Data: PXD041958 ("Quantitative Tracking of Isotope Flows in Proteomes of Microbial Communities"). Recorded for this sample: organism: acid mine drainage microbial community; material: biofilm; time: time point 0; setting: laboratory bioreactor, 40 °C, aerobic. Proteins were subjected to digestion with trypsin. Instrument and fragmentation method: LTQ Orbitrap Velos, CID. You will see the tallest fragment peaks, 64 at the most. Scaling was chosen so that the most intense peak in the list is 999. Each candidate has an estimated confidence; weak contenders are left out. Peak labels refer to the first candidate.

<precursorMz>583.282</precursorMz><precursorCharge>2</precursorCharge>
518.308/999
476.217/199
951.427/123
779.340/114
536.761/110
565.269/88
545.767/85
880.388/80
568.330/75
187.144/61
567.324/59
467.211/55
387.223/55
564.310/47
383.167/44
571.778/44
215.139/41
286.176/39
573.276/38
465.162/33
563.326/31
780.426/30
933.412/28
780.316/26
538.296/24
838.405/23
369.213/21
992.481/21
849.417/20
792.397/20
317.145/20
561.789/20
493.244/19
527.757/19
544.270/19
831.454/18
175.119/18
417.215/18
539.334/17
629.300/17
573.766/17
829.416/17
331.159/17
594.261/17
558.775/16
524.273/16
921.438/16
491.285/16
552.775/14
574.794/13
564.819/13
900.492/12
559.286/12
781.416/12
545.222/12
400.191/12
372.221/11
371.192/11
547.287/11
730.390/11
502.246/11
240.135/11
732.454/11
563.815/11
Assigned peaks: {"317.15": "y4", "779.34": "y10", "880.39": "y11 +T", "951.43": "y12 +A", "476.22": "y12 2+", "215.14": "b2 +TL", "286.18": "b3 +A", "387.22": "b4 +T", "792.40": "b9", "849.42": "b10 +G", "502.25": "b12 2+ +PG", "545.77": "b13 2+ +S", "933.41": "y12-H2O", "467.21": "y12-H2O 2+", "369.21": "b4-H2O", "493.24": "b12-H2O 2+", "536.76": "b13-H2O 2+", "187.14": "a2"}
Call: TLATPHGGGGPGSG, probability 0.99
Modified residues: none | Chemical formula: C48H76N16O18 | Calculated monoisotopic mass: 1164.5523 Da | Intensity explained: 35% | Cleavages seen: 7 of 13 | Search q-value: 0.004 | Cleavage: one end was not made by the enzyme | Order not fixed by the main ion series: T1-L2, P5-G9, P11-G12